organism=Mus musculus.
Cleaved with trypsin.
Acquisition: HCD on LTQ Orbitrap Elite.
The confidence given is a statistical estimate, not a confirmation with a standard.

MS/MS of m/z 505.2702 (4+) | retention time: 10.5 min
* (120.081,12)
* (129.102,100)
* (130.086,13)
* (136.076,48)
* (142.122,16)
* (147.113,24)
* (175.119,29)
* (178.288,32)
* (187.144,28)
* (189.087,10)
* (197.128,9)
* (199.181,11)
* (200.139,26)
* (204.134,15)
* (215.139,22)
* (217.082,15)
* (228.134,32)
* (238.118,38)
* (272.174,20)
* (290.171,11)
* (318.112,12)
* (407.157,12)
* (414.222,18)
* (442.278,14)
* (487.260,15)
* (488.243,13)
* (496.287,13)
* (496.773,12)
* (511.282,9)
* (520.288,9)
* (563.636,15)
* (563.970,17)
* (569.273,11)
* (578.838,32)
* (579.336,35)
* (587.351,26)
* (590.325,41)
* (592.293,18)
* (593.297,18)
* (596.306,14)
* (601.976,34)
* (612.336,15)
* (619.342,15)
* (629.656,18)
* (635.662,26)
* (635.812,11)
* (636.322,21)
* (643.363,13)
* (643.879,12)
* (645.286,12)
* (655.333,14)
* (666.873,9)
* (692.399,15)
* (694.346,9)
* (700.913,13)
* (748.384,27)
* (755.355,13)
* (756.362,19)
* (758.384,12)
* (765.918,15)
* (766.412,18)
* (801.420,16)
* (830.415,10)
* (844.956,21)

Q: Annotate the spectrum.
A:
129.102  y1-H2O
136.076  immonium Y
601.976  y17+++
187.144  a2
748.384  y7
635.662  y18+++
147.113  y1
215.139  b2
844.956  y16++
563.970  y16+++ isotope
619.342  y6
765.918  y14++
204.134  y2
612.336  y11++
563.636  y16+++
130.086  y1-NH3
197.128  b2-H2O

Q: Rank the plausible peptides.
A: ITDSAGHILYAKEDATKGK
Posterior probability: 99%

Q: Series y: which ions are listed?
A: y1, y2, y6, y7, y11, y14, y16, y17 and y18.

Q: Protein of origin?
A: Transmembrane emp24 domain-containing protein 10 (Tmed10, Q9D1D4), residues 76 to 94.